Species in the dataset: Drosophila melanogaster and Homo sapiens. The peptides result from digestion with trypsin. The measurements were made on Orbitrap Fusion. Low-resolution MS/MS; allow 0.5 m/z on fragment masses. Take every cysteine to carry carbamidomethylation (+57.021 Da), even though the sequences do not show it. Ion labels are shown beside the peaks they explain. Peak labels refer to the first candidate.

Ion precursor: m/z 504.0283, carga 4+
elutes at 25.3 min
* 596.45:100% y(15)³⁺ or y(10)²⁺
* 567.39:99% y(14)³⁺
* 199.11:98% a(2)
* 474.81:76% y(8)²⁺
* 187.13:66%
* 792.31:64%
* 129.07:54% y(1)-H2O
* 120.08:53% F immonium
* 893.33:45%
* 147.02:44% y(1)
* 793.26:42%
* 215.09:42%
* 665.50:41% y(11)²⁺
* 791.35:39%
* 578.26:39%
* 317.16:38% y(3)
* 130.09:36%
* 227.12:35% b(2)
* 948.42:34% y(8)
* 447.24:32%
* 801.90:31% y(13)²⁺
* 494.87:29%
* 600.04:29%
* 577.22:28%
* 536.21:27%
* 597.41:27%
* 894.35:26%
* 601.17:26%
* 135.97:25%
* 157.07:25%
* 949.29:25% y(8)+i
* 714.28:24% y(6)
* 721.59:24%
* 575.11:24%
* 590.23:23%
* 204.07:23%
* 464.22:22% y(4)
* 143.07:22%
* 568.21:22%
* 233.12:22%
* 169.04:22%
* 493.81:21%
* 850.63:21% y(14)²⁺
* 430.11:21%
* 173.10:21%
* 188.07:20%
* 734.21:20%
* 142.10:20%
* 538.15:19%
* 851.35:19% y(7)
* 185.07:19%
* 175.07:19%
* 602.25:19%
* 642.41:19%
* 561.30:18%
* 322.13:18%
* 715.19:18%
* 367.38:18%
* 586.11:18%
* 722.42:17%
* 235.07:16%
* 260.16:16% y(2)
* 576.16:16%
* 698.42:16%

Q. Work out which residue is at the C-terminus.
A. K = lysine.

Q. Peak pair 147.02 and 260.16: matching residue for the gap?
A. The difference is 113.14, which corresponds to leucine or isoleucine (L/I), residue mass 113.08.

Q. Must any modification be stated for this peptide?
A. The answer is no.

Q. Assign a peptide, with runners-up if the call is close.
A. LLSPCLHMLPHLHFGLK, probability 99%

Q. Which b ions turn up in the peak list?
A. b2.

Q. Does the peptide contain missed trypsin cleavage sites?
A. Missed cleavages: none.